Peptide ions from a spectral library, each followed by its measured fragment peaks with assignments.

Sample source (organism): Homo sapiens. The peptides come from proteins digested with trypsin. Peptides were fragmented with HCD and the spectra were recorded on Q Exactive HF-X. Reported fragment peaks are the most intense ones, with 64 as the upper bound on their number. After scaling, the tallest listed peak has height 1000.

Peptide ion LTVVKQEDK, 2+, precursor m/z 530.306
84.045, 53 (Imm-E-H2O)
84.082, 207 (Imm-K-NH3)
86.097, 840 (Imm-L/I)
101.071, 52 (Imm-Q)
104.053, 57
110.072, 95
112.087, 55
129.102, 599 (y1-H2O)
130.086, 142 (y1-NH3)
140.593, 38
142.123, 112
147.113, 369 (y1)
152.106, 55
169.133, 62
171.113, 40
171.149, 110 (internal VV-CO)
173.129, 117 (internal TV-CO)
175.119, 181
186.123, 75
187.144, 396 (a2)
197.128, 197 (b2-H2O)
199.144, 58 (internal VV)
199.180, 152
201.122, 88 (internal TV)
204.134, 428
215.139, 430 (b2)
221.331, 77
227.175, 184
228.169, 53 (internal VK)
262.139, 223 (y2)
272.170, 136
287.170, 82
296.196, 291 (b3-H2O)
305.181, 1000
314.205, 83 (b3)
317.218, 55
328.222, 62
373.704, 81 (y6(2+))
385.241, 36
391.181, 53 (y3)
413.273, 41 (b4)
418.264, 88
423.239, 281 (y7(2+))
473.763, 373 (y8(2+))
478.753, 66
495.326, 37
501.228, 65 (y4-H2O)
502.214, 83 (y4-NH3)
513.341, 182
519.243, 132 (y4)
521.301, 129 (precursor-H2O(2+))
521.796, 67 (precursor-NH3(2+))
600.297, 49
609.326, 34
616.828, 51
647.335, 306 (y5)
699.368, 35
728.386, 70 (y6-H2O)
746.404, 432 (y6)
798.467, 36 (b7)
845.471, 328 (y7)
913.496, 42 (b8)
946.517, 118 (y8)
1035.518, 35
Assignment confidence: 0.99

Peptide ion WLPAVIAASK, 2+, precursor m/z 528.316
84.045, 88
84.081, 197 (Imm-K-NH3)
86.097, 1000 (Imm-L/I)
101.071, 60
102.055, 69
113.060, 67
120.081, 301
129.102, 400 (y1-H2O)
130.065, 254
130.087, 62 (y1-NH3)
136.076, 120
141.102, 103 (internal PA-CO)
143.118, 118 (internal AV-CO)
147.113, 136 (y1)
155.081, 89
159.092, 433 (Imm-W)
169.097, 171 (internal PA)
170.060, 55
171.113, 56 (internal AV)
175.119, 73
185.165, 77 (internal VI-CO)
187.087, 116
187.144, 67
199.180, 152
200.143, 131
213.159, 48 (internal VI)
215.140, 50
227.153, 60
242.149, 61
243.146, 68
244.128, 68
255.149, 328
268.165, 161 (internal PAV)
272.175, 658 (a2)
283.143, 53
296.197, 47
300.168, 107 (b2)
339.203, 50
357.213, 51
376.219, 86 (y4)
378.734, 429 (y8(2+))
381.251, 51 (internal LPAV)
388.290, 62
420.721, 116
448.254, 58
452.290, 88 (internal PAVIA)
470.294, 46
485.281, 89
489.303, 94 (y5)
503.320, 82
523.327, 63 (internal PAVIAA)
586.332, 69
588.374, 101 (y6)
600.845, 53
616.403, 190
624.812, 48
657.388, 76
659.408, 101 (y7)
682.357, 180
706.925, 65
715.479, 76
756.460, 488 (y8)
789.409, 48
868.433, 106
Assignment confidence: 0.99